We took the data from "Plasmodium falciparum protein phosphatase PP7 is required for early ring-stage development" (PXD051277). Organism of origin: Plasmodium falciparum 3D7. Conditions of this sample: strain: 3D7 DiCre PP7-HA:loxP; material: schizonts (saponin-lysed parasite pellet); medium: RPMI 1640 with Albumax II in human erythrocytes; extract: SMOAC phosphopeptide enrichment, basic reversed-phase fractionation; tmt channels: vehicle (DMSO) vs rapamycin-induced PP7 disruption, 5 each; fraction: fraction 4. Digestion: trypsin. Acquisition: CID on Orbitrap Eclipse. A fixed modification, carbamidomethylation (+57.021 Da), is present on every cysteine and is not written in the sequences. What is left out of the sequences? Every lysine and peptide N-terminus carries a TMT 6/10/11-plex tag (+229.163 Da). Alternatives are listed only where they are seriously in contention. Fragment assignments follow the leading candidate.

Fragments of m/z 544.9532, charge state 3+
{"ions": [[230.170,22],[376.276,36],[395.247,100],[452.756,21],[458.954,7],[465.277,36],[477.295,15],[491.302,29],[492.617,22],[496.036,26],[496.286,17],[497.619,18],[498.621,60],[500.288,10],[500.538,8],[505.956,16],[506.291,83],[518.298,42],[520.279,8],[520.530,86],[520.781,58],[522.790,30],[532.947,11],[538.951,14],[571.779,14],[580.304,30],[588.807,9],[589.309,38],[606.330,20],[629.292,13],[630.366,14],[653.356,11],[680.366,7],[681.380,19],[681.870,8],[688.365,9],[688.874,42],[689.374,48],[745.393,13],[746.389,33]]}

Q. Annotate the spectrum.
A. 376.276 is y1 +K; 491.302 is y2 +D; 606.330 is y3 +D; 395.247 is b3 2+ +KSD; 571.779 is b6 2+ +GT[Phospho]D; 629.292 is b7 2+ +D; 589.309 is y3-NH3; 746.389 is y5-H3PO4; 465.277 is b5-H3PO4 2+; 522.790 is b6-H3PO4 2+; 580.304 is b7-H3PO4 2+; 538.951 is parent-H2O 3+; 230.170 is tag ion

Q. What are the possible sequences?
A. KSDGT[Phospho]DDK 99%

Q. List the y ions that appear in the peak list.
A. y1, y2 and y3.